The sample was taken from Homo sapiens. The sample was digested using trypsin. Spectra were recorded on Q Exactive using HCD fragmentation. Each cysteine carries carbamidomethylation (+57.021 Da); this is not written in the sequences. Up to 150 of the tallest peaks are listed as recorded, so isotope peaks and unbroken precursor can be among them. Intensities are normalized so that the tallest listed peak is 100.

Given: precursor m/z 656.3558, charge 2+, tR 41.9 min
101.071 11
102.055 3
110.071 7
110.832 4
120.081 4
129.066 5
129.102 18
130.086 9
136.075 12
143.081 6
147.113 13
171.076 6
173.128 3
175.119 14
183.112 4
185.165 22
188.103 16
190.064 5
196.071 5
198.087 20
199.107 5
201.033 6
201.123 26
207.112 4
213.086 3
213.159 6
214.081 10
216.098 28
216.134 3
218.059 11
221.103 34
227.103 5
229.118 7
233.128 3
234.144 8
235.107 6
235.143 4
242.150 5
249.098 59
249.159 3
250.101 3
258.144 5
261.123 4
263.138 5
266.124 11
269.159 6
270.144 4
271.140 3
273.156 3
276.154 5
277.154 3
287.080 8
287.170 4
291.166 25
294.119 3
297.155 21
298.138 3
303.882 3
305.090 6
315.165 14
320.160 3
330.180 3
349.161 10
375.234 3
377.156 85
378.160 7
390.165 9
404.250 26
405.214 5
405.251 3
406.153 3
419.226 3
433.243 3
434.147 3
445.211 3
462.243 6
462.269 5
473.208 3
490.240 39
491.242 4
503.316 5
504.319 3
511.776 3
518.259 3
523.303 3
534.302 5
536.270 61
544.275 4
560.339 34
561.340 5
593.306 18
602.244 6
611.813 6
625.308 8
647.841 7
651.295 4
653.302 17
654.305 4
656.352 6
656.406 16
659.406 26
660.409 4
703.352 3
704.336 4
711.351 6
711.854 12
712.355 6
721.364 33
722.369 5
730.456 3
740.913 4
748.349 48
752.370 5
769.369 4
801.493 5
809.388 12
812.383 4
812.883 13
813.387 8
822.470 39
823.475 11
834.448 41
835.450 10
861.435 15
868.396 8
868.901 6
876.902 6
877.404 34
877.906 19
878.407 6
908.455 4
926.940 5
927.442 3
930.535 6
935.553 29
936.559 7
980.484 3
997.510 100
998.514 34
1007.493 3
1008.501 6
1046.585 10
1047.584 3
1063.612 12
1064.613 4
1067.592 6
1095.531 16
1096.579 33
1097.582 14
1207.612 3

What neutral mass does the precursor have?
That works out to 1310.697 Da: (m/z − 1.00728) × 2.

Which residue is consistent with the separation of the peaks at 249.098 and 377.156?
With a residue mass of 128.059, glutamine (Q) matches the gap of 128.058.

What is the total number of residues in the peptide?
12 amino acid residues.

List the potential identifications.
[Gln->pyro-Glu]-QHQLYVGVLGSK 99%

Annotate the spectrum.
101.07 -> imm Q | 110.07 -> imm H | 129.10 -> y1-H2O+ | 130.09 -> y1-NH3+ | 136.08 -> imm Y | 147.11 -> y1+ | 216.13 -> y2-H2O+ | 221.10 -> a2+ | 234.14 -> y2+ | 249.10 -> b2+ | 250.10 -> b2+ iso1 | 258.14 -> int LGS | 273.16 -> y3-H2O+ | 291.17 -> y3+ | 320.16 -> int YVG | 349.16 -> a3+ | 377.16 -> b3+ | 378.16 -> b3+ iso1 | 404.25 -> y4+ | 405.21 -> int QLY | 405.25 -> y4+ iso1 | 419.23 -> int YVGV | 433.24 -> int LYVG | 462.24 -> a4+ | 473.21 -> b4-NH3+ | 490.24 -> b4+ | 491.24 -> b4+ iso1 | 503.32 -> y5+ | 504.32 -> y5+ iso1 | 523.30 -> y10-H2O++ | 560.34 -> y6+ | 561.34 -> y6+ iso1 | 625.31 -> a5+ | 647.84 -> parent-NH3++ | 653.30 -> b5+ | 654.31 -> b5+ iso1 | 656.35 -> parent++ | 659.41 -> y7+ | 660.41 -> y7+ iso1 | 752.37 -> b6+ | 809.39 -> b7+ | 822.47 -> y8+ | 823.48 -> y8+ iso1 | 908.46 -> b8+ | 935.55 -> y9+ | 936.56 -> y9+ iso1 | 1046.59 -> y10-NH3+ | 1047.58 -> y10-NH3+ iso1 | 1063.61 -> y10+ | 1064.61 -> y10+ iso1

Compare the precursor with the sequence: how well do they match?
The calculated m/z equals 656.3564; accordingly, the error equals -0.9 ppm.

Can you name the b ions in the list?
b2, b3, b4, b5, b6, b7 and b8.

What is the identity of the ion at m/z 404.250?
At m/z 404.250: y4+, corresponding to the last 4 residues (LGSK), charge 1+.